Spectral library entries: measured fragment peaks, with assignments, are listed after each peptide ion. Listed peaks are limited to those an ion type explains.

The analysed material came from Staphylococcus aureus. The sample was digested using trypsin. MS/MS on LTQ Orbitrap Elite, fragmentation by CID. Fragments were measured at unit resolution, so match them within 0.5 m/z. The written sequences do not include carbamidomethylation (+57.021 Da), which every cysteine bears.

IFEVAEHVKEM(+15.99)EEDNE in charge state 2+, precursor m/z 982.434
764.33,12 = y6-18
826.39,22 = b7
852.01,100 = b14^2+
909.18,40 = b15^2+
925.46,39 = b8
926.60,19 = b8 M+1
973.66,15 = precursor-18^2+
1039.48,19 = y8
1040.47,8 = y8 M+1
1053.68,22 = b9
1138.70,9 = y9
1182.70,8 = b10
1275.55,11 = y10
1276.57,8 = y10 M+1
1329.79,24 = b11
1404.68,11 = y11
1458.86,11 = b12
How sure: 99%

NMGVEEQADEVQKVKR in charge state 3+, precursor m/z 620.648
246.06,3 = b2
531.18,2 = b5
602.03,11 = b11^2+
730.05,39 = y12^2+ or b13^2+
808.19,100 = y14^2+
How sure: 98%